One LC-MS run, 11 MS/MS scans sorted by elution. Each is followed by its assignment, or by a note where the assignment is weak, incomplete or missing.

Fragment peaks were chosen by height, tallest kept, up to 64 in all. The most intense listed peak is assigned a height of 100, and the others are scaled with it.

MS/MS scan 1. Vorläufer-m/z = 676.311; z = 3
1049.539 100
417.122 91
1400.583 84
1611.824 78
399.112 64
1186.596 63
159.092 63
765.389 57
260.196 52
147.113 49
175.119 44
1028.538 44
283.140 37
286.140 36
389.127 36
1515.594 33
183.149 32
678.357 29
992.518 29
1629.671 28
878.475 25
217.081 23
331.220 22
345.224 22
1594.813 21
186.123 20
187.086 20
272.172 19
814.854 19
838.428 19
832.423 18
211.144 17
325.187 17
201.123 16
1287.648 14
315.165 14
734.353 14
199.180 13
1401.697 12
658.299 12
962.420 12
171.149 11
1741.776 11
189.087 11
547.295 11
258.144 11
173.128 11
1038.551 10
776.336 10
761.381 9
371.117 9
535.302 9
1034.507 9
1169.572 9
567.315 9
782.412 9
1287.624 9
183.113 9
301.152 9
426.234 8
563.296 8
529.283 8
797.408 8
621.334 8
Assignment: GDIIIDGGNSEYMDTDRR
ID confidence: fairly confident, 90%
Modified residues: none; Formula: C82H131N25O33S; Calculated monoisotopic mass: 2025.9062 Da; Share of listed intensity explained: 16%; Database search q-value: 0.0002; Measured neutral mass: 2025.911 Da
Fragment assignments: [(175.119, "y1"), (258.144, "a3"), (286.140, "b3"), (331.220, "y2"), (529.283, "y4-H2O"), (547.295, "y4"), (776.336, "y6-NH3"), (814.854, "y14(2+)"), (1400.583, "y12"), (1741.776, "y15")]

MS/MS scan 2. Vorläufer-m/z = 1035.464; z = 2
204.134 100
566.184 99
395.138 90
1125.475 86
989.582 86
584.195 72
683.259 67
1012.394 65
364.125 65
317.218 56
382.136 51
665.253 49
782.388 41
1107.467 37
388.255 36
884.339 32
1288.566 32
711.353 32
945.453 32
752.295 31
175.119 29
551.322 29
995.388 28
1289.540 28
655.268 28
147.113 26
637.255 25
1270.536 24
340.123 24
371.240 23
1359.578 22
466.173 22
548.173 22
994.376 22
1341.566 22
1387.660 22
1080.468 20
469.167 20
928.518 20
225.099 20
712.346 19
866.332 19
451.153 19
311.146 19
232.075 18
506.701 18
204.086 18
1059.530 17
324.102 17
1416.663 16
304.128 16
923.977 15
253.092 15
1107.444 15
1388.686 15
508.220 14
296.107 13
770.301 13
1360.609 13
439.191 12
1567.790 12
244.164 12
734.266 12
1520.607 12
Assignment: EDHSDVSNQLYAC[Carbamidomethyl]YAIGK
ID confidence: confident, 99%
Modified residues: carbamidomethylation on C13; Formula: C88H132N24O32S; Calculated monoisotopic mass: 2068.9160 Da; Share of listed intensity explained: 72%; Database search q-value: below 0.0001; Measured neutral mass: 2068.913 Da
Fragment assignments: [(147.113, "y1"), (204.134, "y2"), (225.099, "int HS"), (232.075, "int AC[Carbamidomethyl]"), (253.092, "int DH"), (296.107, "int C[Carbamidomethyl]Y-CO"), (317.218, "y3"), (324.102, "int C[Carbamidomethyl]Y"), (340.123, "int DHS"), (364.125, "b3-H2O"), (382.136, "b3"), (388.255, "y4"), (395.138, "int YAC[Carbamidomethyl]"), (439.191, "int HSDV"), (451.153, "b4-H2O"), (466.173, "int AC[Carbamidomethyl]YA"), (469.167, "b4"), (506.701, "b9(2+)"), (508.220, "int LYAC[Carbamidomethyl]"), (551.322, "y5"), (566.184, "b5-H2O"), (584.195, "b5"), (655.268, "a6"), (665.253, "b6-H2O"), (683.259, "b6"), (711.353, "y6"), (770.301, "b7"), (782.388, "y7"), (866.332, "b8-H2O"), (884.339, "b8"), (945.453, "y8"), (994.376, "b9-H2O"), (1012.394, "b9"), (1107.467, "b10-H2O"), (1125.475, "b10"), (1270.536, "b11-H2O"), (1341.566, "b12-H2O"), (1359.578, "b12"), (1387.660, "y12")]

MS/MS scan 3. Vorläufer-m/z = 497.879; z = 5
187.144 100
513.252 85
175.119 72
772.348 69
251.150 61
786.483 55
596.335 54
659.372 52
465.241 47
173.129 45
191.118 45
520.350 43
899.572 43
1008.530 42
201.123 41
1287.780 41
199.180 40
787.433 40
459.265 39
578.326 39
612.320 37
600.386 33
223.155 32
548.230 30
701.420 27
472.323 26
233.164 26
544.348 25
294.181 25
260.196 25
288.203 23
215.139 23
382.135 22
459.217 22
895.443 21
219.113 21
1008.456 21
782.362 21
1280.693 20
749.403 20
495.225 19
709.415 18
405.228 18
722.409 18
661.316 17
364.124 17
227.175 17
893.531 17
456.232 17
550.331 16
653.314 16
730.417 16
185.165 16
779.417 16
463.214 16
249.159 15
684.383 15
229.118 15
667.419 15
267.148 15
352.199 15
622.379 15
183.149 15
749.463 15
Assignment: QTTSNVGHLSKPTIQALIHGLNR
ID confidence: fairly confident, 90%
Modified residues: none; Formula: C107H181N35O33; Calculated monoisotopic mass: 2484.3561 Da; Share of listed intensity explained: 16%; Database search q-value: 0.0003; Measured neutral mass: 2484.359 Da
Fragment assignments: [(175.119, "y1"), (459.265, "y4"), (513.252, "b10(2+)"), (596.335, "y5"), (709.415, "y6"), (893.531, "y8"), (1008.456, "b10-NH3")]
Probably co-isolated: HLVDLEGADGLNLK (3+, m/z 498.60): b2 251.150, y2 260.196, b4 465.241, y5 544.348, b5 578.326, y6 659.372, y8 787.433

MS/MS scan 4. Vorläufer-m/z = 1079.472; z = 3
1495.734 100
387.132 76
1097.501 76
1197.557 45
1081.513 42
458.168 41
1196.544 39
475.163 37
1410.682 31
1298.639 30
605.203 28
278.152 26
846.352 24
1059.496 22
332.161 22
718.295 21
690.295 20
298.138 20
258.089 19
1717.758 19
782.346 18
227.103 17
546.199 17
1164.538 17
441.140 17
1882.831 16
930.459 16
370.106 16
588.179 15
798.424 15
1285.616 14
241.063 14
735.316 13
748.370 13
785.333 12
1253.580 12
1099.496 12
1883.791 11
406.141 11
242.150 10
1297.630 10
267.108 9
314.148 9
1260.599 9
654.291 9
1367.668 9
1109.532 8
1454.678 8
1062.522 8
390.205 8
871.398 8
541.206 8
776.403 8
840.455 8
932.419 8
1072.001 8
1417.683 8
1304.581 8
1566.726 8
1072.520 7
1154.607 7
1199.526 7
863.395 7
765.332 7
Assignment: C[Carbamidomethyl]PEAM[Oxidation]LQPSFLGM[Oxidation]EC[Carbamidomethyl]SGIHETTYSSIMK
ID confidence: fairly confident, 90%
Modified residues: carbamidomethylation on C1, oxidation on M5, oxidation on M13 and carbamidomethylation on C15; Formula: C136H214N34O47S5; Calculated monoisotopic mass: 3235.4004 Da; Share of listed intensity explained: 39%; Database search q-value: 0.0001; Measured neutral mass: 3235.394 Da
Fragment assignments: [(258.089, "b2"), (278.152, "y2"), (298.138, "int PEA"), (332.161, "int AM[Oxidation]L"), (387.132, "b3"), (458.168, "b4"), (541.206, "b5-CH4SO"), (605.203, "b5"), (654.291, "b6-CH4SO"), (690.295, "a6"), (718.295, "b6"), (782.346, "b7-CH4SO"), (846.352, "b7"), (930.459, "y8"), (1059.496, "y9"), (1196.544, "y10"), (1197.557, "y10 isotope"), (1882.831, "y17-CH4SO")]

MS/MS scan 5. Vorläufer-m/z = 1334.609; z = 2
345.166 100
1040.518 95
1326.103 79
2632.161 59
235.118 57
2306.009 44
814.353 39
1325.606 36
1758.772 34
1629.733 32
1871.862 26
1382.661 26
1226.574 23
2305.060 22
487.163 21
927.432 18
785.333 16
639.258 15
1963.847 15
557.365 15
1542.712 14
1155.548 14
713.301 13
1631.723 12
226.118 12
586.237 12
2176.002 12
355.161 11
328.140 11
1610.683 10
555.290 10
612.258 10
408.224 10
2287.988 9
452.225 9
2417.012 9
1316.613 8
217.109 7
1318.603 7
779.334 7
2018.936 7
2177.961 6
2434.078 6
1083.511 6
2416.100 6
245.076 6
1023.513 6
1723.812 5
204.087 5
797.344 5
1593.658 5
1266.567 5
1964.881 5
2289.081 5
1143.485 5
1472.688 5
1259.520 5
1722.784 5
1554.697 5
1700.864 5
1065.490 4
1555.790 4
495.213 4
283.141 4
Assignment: HPQEGTFLESC[Carbamidomethyl]GVADLITTC[Carbamidomethyl]YGGR
ID confidence: confident, 99%
Modified residues: carbamidomethylation on C11 and carbamidomethylation on C20; Formula: C113H174N32O39S2; Calculated monoisotopic mass: 2667.2057 Da; Share of listed intensity explained: 68%; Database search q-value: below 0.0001; Measured neutral mass: 2667.203 Da
Fragment assignments: [(217.109, "b2-H2O"), (226.118, "int PQ"), (235.118, "b2"), (345.166, "b3-H2O"), (355.161, "int PQE"), (452.225, "y4"), (612.258, "y5"), (713.301, "y6"), (779.334, "b7-H2O"), (797.344, "b7"), (814.353, "y7"), (927.432, "y8"), (1023.513, "y9-NH3"), (1040.518, "y9"), (1155.548, "y10"), (1226.574, "y11"), (1325.606, "precursor-H2O(2+)"), (1326.103, "precursor-NH3(2+)"), (1382.661, "y13"), (1542.712, "y14"), (1610.683, "b15-H2O"), (1629.733, "y15"), (1758.772, "y16"), (1871.862, "y17"), (2018.936, "y18"), (2287.988, "y21-H2O"), (2306.009, "y21"), (2416.100, "y22-H2O"), (2434.078, "y22")]

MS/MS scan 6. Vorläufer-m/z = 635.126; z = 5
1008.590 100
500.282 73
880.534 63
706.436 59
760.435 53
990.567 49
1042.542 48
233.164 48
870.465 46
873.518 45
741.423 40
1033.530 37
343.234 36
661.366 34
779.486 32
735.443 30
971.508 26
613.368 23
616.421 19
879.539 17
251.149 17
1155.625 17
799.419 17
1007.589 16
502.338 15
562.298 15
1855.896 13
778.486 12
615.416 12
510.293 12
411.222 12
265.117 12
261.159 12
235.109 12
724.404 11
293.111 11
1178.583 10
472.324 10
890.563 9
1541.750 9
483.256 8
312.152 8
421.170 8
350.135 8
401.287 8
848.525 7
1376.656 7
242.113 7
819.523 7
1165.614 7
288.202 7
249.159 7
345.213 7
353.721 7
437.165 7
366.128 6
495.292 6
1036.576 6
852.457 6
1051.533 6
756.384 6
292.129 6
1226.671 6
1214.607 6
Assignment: SFNTVEIRPEM[Oxidation]LGHYLGEFSITYKPVK
ID confidence: tentative, 60%
Measured neutral mass: 3170.594 Da
Fragment assignments: [(235.109, "b2"), (343.234, "y3"), (735.443, "y6"), (848.525, "y7")]
Probably co-isolated: FIQTYLTLLR (2+, m/z 634.37): b2 261.159, y2 288.202, y3 401.287, y4 502.338, y5 615.416, y6 778.486, y8 1007.589

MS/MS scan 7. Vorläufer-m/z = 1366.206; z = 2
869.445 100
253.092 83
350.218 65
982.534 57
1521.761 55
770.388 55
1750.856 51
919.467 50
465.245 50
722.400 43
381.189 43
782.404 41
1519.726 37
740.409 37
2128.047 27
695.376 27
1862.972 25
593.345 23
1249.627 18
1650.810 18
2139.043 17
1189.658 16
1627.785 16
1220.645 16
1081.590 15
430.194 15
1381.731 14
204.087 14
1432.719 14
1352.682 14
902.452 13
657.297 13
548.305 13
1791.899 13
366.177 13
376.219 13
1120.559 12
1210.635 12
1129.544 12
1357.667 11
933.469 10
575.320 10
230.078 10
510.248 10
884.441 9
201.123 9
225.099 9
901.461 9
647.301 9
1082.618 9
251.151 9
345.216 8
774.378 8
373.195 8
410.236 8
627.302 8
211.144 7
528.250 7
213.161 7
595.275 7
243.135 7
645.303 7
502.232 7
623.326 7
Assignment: VIHDKFEIVEGLMTTVHSFTATQK
ID confidence: confident, 99%
Modified residues: none; Formula: C123H195N31O37S; Calculated monoisotopic mass: 2730.4051 Da; Share of listed intensity explained: 64%; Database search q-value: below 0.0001; Measured neutral mass: 2730.397 Da
Fragment assignments: [(201.123, "int TV"), (213.161, "b2"), (225.099, "int HS"), (243.135, "int EI"), (251.151, "int IH"), (253.092, "int HD"), (350.218, "b3"), (366.177, "int IHD"), (376.219, "y3"), (381.189, "int HDK"), (465.245, "b4"), (548.305, "y5"), (575.320, "b5-H2O"), (593.345, "b5"), (695.376, "y6"), (722.400, "b6-H2O"), (740.409, "b6"), (782.404, "y7"), (869.445, "b7"), (901.461, "y8-H2O"), (902.452, "y8-NH3"), (919.467, "y8"), (982.534, "b8"), (1081.590, "b9"), (1210.635, "b10"), (1220.645, "y11"), (1521.761, "y14"), (1650.810, "y15"), (1862.972, "y17"), (2139.043, "y19")]

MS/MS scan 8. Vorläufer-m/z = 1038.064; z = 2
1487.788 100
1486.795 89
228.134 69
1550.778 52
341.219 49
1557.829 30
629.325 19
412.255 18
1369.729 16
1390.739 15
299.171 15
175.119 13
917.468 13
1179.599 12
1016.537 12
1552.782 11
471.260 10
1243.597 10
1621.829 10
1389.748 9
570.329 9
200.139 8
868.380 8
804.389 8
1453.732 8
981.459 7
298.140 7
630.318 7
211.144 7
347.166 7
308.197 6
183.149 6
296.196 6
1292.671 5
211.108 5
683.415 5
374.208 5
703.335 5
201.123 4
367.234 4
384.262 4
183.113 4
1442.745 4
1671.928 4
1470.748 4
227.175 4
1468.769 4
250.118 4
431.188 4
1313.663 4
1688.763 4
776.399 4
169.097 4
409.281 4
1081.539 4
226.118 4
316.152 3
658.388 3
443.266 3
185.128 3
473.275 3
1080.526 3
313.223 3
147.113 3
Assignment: INLIAPPLYVLTTQTM[Oxidation]DR
ID confidence: confident, 99%
Modified residues: oxidation on M16; Formula: C93H155N23O28S; Calculated monoisotopic mass: 2074.1133 Da; Share of listed intensity explained: 73%; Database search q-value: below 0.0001; Measured neutral mass: 2074.113 Da
Fragment assignments: [(175.119, "y1"), (200.139, "a2"), (211.108, "b2-NH3"), (228.134, "b2"), (308.197, "int PPL"), (313.223, "a3"), (341.219, "b3"), (374.208, "int PLY"), (412.255, "int NLIA"), (471.260, "int PPLY"), (473.275, "int PLYV"), (570.329, "int PPLYV"), (683.415, "int PPLYVL"), (703.335, "y6-CH4SO"), (804.389, "y7-CH4SO"), (868.380, "y7"), (917.468, "y8-CH4SO"), (981.459, "y8"), (1016.537, "y9-CH4SO"), (1080.526, "y9"), (1081.539, "y9 isotope"), (1179.599, "y10-CH4SO"), (1243.597, "y10"), (1453.732, "y12"), (1486.795, "y13-CH4SO"), (1487.788, "y13-CH4SO isotope"), (1550.778, "y13"), (1557.829, "y14-CH4SO"), (1621.829, "y14")]

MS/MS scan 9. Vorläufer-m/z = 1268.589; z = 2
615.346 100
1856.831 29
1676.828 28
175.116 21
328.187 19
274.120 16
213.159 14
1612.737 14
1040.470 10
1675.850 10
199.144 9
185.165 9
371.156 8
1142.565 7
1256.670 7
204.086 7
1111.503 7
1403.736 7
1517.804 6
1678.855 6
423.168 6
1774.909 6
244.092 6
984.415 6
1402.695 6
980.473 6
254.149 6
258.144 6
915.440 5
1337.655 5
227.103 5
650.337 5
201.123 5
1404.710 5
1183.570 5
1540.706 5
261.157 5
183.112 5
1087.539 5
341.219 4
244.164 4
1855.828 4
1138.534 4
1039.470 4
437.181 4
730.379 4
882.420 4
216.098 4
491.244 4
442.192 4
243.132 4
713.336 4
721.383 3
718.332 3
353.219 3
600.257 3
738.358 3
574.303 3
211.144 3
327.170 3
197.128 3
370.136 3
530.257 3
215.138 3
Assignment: ENGSMENVC[Carbamidomethyl]LFLNLANDPTIER
ID confidence: fairly confident, 90%
Modified residues: carbamidomethylation on C9; Formula: C106H170N30O38S2; Calculated monoisotopic mass: 2535.1734 Da; Share of listed intensity explained: 34%; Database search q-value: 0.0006; Measured neutral mass: 2535.163 Da
Fragment assignments: [(175.116, "y1"), (216.098, "a2"), (244.092, "b2"), (341.219, "int LNL"), (370.136, "b4-H2O"), (615.346, "y5"), (713.336, "y6-NH3"), (730.379, "y6"), (915.440, "y8"), (1138.534, "y20-NH3(2+)"), (1142.565, "y10"), (1675.850, "y14"), (1774.909, "y15")]

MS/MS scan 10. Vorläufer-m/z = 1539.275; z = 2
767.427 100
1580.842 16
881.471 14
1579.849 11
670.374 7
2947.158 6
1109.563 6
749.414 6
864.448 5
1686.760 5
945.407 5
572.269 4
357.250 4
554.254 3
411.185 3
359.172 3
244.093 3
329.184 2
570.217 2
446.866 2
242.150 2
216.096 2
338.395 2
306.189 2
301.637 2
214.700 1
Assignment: NETGGGEGIEVLVNEPFNLQVNPPESPLK
ID confidence: tentative, 60%
Measured neutral mass: 3076.535 Da
Fragment assignments: [(216.096, "a2"), (242.150, "int LQ"), (244.093, "b2"), (357.250, "y3"), (359.172, "int PFN"), (411.185, "int PPES"), (670.374, "y6"), (749.414, "y7-H2O"), (767.427, "y7"), (864.448, "y8-NH3"), (881.471, "y8"), (1579.849, "y14"), (1580.842, "y14 isotope")]

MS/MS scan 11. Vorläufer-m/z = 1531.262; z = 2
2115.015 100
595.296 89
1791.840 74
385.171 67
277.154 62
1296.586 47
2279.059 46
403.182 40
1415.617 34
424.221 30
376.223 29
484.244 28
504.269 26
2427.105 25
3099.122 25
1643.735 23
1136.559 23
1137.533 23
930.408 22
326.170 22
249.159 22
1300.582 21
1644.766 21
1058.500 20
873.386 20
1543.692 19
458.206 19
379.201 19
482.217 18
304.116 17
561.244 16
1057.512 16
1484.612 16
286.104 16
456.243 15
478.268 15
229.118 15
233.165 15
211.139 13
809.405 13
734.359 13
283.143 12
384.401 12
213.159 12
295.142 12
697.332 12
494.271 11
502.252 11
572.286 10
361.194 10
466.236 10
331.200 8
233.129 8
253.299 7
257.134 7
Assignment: YLVLFFYPLDFTFVC[Carbamidomethyl]PTELTAFSDR
ID confidence: fairly confident, 90%
Modified residues: carbamidomethylation on C15; Formula: C149H209N29O39S; Calculated monoisotopic mass: 3060.4983 Da; Share of listed intensity explained: 20%; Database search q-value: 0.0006; Measured neutral mass: 3060.509 Da
Fragment assignments: [(249.159, "a2"), (277.154, "b2"), (376.223, "b3"), (809.405, "y7"), (1058.500, "y18(2+)"), (1136.559, "y10"), (1296.586, "y11"), (2279.059, "y19")]

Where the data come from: Sample: Schistosoma mansoni. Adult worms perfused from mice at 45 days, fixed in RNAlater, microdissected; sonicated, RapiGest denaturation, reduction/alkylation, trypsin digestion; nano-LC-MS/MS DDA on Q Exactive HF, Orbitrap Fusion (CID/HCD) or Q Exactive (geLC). Conditions of this sample: material: male head; time: adult, 45 days after mouse infection; sex: male. The enzyme used for digestion was trypsin.